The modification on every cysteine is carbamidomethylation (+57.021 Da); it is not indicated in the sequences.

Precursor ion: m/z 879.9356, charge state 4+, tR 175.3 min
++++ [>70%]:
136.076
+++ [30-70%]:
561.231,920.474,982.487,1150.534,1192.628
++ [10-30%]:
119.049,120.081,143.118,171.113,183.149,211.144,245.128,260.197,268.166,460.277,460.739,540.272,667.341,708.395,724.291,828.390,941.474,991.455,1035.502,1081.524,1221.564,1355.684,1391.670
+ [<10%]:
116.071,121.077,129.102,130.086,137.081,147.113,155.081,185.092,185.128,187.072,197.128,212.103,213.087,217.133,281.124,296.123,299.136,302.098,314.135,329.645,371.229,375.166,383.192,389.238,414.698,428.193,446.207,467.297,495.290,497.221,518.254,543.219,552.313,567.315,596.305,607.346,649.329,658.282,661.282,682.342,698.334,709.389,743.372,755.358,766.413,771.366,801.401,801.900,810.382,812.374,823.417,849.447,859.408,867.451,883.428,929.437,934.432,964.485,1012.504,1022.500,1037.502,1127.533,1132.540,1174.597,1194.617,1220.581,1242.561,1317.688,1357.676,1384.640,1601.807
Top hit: VAGGPLGDVTDPIYPGGSFDPLGLADDPDTFAELK
Reliability: 0.99
Modifications: none; Molecular formula: C159H238N36O54; Share of listed intensity explained: 74%; Cleavages seen: 22 of 34; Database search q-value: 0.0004
Fragment ions:
136.08,immonium Y
561.23,internal PGGSFD
920.47,y8
982.49,b11
1150.53,y10
1192.63,b13
1221.56,y11
183.15,internal PL-CO
1035.50,y9
1081.52,y21^2
120.08,immonium F
171.11,b2
260.20,y2
460.74,y8^2
1355.68,b14
211.14,internal PL
143.12,a2
460.28,y4
1391.67,y13
268.17,internal GPL
708.40,y6
667.34,b8
495.29,b6
1601.81,y15
212.10,internal GGP
823.42,y7
147.11,y1
129.10,y1-H2O
766.41,b9
302.10,internal ADD
213.09,internal DP
607.35,y5
299.14,internal PGGS
964.49,b11-H2O
446.21,internal PGGSF
389.24,y3
661.28,internal PDTFAE
130.09,y1-NH3
185.09,internal DP-CO
314.14,internal TDP
383.19,internal PLGD
155.08,internal GP
137.08,immonium Y iso1
567.32,internal PLGLAD
187.07,internal AD
849.45,b10-H2O
518.25,y9^2
867.45,b10
649.33,b8-H2O
371.23,y3-H2O
1174.60,b13-H2O
467.30,a6
801.90,y15^2 iso1
375.17,internal YPGG
185.13,internal LA
801.40,y15^2
552.31,b7
296.12,internal TDP-H2O

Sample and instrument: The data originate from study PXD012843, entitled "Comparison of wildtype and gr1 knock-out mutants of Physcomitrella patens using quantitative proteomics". Organism: Physcomitrium patens. The sample: material: protonema; treatment: low light; mixed genotypes: wild type background (plastid roGFP2 sensor line) and gr1 knockout. Proteins were digested with trypsin. Acquisition details: instrument Q Exactive, fragmentation HCD.